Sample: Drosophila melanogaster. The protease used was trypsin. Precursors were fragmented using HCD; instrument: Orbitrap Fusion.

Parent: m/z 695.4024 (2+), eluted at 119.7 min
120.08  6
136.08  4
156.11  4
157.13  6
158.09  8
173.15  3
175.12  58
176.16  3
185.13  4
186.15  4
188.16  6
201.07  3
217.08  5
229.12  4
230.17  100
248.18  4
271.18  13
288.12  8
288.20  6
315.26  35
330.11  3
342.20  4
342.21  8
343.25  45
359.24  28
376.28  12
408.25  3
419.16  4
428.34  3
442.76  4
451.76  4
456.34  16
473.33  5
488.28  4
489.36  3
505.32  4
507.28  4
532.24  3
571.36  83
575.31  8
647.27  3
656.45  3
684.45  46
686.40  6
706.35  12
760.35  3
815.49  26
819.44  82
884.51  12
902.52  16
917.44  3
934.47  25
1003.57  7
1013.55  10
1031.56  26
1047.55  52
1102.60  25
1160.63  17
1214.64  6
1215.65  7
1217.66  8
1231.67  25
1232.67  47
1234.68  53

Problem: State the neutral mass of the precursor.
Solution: 1388.790 Da = 2 × (m/z − 1.00728).

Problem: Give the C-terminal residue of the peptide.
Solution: Arginine, R.

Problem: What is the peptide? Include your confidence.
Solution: (+229.16)-ILDIMSEAIR
Probability: 99%

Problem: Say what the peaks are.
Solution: 175.12 = y1; 288.20 = y2; 359.24 = y3; 488.28 = y4; 575.31 = y5; 706.35 = y6; 819.44 = y7; 934.47 = y8; 1047.55 = y9; 343.25 = b1; 456.34 = b2; 571.36 = b3; 684.45 = b4; 815.49 = b5; 902.52 = b6; 1031.56 = b7; 1102.60 = b8; 158.09 = y1-17; 271.18 = y2-17; 342.21 = y3-17; 917.44 = y8-17; 884.51 = b6-18; 1013.55 = b7-18; 315.26 = a1; 428.34 = a2; 656.45 = a4; 1003.57 = a7; 686.40 = precursor-18^2; 157.13 = AI-28 internal; 185.13 = AI internal; 217.08 = SE internal; 229.12 = LD internal; 288.12 = SEA internal; 342.20 = LDI internal; 419.16 = MSEA internal; 230.17 = cleaved tag

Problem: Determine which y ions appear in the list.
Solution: y1, y2, y3, y4, y5, y6, y7, y8 and y9.

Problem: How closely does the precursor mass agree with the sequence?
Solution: +0.2 ppm, based on a calculated m/z of 695.4023.

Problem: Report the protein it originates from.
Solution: polyribonucleotide nucleotidyltransferase (PNPase, Q5U1D1), residues 584 to 593.